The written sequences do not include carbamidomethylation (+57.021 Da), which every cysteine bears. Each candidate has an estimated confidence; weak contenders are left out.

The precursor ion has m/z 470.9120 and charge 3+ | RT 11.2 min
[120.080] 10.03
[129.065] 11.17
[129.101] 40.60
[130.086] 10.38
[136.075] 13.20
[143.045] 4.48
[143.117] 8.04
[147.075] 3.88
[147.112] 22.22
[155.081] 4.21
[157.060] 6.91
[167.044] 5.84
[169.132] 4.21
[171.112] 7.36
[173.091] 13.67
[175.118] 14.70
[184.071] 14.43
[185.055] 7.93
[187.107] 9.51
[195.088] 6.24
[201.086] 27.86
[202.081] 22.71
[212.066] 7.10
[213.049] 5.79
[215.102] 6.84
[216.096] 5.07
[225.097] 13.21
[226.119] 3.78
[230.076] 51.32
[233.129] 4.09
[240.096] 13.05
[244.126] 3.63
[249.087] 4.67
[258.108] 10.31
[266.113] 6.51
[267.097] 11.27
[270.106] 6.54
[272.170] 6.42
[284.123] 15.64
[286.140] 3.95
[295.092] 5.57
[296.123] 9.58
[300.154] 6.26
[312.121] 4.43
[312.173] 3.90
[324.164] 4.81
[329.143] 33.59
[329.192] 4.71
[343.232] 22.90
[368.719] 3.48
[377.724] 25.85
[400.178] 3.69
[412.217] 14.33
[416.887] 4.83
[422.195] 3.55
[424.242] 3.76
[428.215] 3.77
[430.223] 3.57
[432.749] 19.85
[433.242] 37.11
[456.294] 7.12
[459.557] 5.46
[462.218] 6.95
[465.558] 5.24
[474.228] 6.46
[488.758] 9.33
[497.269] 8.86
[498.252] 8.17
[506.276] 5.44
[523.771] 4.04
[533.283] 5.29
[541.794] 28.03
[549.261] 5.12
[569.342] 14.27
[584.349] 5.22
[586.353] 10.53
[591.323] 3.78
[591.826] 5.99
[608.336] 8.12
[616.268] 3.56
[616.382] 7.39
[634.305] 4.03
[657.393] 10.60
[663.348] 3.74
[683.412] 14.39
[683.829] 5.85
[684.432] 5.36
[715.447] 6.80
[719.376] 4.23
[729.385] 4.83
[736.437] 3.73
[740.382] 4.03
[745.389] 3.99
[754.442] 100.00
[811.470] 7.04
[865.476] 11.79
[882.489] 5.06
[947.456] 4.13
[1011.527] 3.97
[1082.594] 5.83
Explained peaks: y1 147.112 | y3 343.232 | y5 586.353 | y6 657.393 | y7 754.442 | y7^2 377.724 | y9^2 506.276 | y10^2 541.794 | y11^2 591.323 | b2 230.076 | b3 329.143 | b4 400.178 | y1-H2O 129.101 | y1-NH3 130.086 | y7-H2O 736.437 | y7-H2O^2 368.719 | y8-NH3 865.476 | y8-H2O^2 432.749 | y8-NH3^2 433.242 | y9-H2O^2 497.269 | y10-NH3^2 533.283 | b2-H2O 212.066 | b2-NH3 213.049 | b3-NH3 312.121 | a2 202.081 | internal VA-CO 143.117 | internal VA 171.112 | internal AE-CO 173.091 | internal DV-CO 187.107 | internal AE 201.086 | internal DV 215.102 | internal QP 226.119 | internal EQ-H2O 240.096 | internal DK 244.126 | internal EQ 258.108 | internal PAD 284.123 | internal DVA 286.140 | internal VAE 300.154 | internal PADK 412.217 | internal VAEQ 428.215 | internal PADKPV 608.336
Call: NDVAEQPADKPVK (almost certain, 99%)
Modifications: none; Chemical formula: C60H99N17O22; Calculated mass: 1409.7151 Da; Intensity explained: 63%; Species: Caenorhabditis elegans; Observed mass: 1409.714 Da; Order taken from the database: N1-D2, E5-Q6, D9-K10, P11-V12

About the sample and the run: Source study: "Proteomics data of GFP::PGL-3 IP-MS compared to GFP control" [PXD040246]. The sample under study is from Caenorhabditis elegans. The sample: material: embryos; treatment: heat stress (26 °C); extract: GFP-Trap immunoprecipitation. Digestion was done with trypsin. The spectra come from Orbitrap Exploris 480, and fragmentation was by HCD.